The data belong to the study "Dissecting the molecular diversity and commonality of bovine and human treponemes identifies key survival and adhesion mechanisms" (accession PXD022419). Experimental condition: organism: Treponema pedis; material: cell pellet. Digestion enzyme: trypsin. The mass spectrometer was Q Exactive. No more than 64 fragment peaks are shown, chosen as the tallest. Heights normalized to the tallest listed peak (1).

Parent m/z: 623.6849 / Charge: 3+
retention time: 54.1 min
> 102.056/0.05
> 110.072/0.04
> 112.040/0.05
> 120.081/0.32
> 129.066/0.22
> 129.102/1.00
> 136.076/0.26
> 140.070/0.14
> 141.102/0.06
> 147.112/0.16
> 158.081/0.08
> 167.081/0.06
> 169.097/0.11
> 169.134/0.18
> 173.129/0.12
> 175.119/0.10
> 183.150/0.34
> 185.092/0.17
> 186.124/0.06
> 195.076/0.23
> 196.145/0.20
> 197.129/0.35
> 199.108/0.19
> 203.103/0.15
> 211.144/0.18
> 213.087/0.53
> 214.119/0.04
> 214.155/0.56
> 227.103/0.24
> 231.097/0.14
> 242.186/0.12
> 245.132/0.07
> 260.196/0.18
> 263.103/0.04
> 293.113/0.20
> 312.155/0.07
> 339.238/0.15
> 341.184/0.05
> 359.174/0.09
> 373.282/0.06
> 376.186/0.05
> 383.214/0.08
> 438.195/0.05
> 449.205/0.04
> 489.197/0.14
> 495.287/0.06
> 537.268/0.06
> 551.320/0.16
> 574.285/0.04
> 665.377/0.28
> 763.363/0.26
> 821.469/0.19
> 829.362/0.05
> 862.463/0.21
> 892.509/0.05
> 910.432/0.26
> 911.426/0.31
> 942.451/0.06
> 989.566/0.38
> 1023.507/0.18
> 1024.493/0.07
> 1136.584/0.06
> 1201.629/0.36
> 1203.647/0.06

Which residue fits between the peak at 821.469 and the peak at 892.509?
The spacing of 71.040 matches alanine (A), whose residue mass is 71.037.

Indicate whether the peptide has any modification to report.
Nope.

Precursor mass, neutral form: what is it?
M = (m/z − 1.00728) × 3 = 1868.033 Da.

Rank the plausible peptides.
ETVPLKPDPAGVYEILK [very high, 99%]

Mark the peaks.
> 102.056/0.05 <a1>
> 110.072/0.04 <?>
> 112.040/0.05 <?>
> 120.081/0.32 <?>
> 129.066/0.22 <?>
> 129.102/1.00 <y1-H2O>
> 136.076/0.26 <imm. Y>
> 140.070/0.14 <?>
> 141.102/0.06 <?>
> 147.112/0.16 <y1>
> 158.081/0.08 <?>
> 167.081/0.06 <?>
> 169.097/0.11 <?>
> 169.134/0.18 <?>
> 173.129/0.12 <?>
> 175.119/0.10 <?>
> 183.150/0.34 <?>
> 185.092/0.17 <?>
> 186.124/0.06 <?>
> 195.076/0.23 <?>
> 196.145/0.20 <?>
> 197.129/0.35 <?>
> 199.108/0.19 <?>
> 203.103/0.15 <a2>
> 211.144/0.18 <?>
> 213.087/0.53 <b2-H2O>
> 214.119/0.04 <?>
> 214.155/0.56 <?>
> 227.103/0.24 <?>
> 231.097/0.14 <b2>
> 242.186/0.12 <y2-H2O>
> 245.132/0.07 <?>
> 260.196/0.18 <y2>
> 263.103/0.04 <?>
> 293.113/0.20 <?>
> 312.155/0.07 <b3-H2O>
> 339.238/0.15 <int PLK>
> 341.184/0.05 <int KPD>
> 359.174/0.09 <?>
> 373.282/0.06 <y3>
> 376.186/0.05 <?>
> 383.214/0.08 <?>
> 438.195/0.05 <int PDPAG>
> 449.205/0.04 <int GVYE>
> 489.197/0.14 <?>
> 495.287/0.06 <y9²⁺>
> 537.268/0.06 <int PDPAGV>
> 551.320/0.16 <int PLKPD>
> 574.285/0.04 <?>
> 665.377/0.28 <y5>
> 763.363/0.26 <?>
> 821.469/0.19 <y7>
> 829.362/0.05 <?>
> 862.463/0.21 <b8-H2O>
> 892.509/0.05 <y8>
> 910.432/0.26 <?>
> 911.426/0.31 <?>
> 942.451/0.06 <?>
> 989.566/0.38 <y9>
> 1023.507/0.18 <?>
> 1024.493/0.07 <?>
> 1136.584/0.06 <?>
> 1201.629/0.36 <y11>
> 1203.647/0.06 <?>

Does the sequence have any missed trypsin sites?
No missed cleavages.

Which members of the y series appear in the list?
y1, y2, y3, y5, y7, y8, y9 and y11.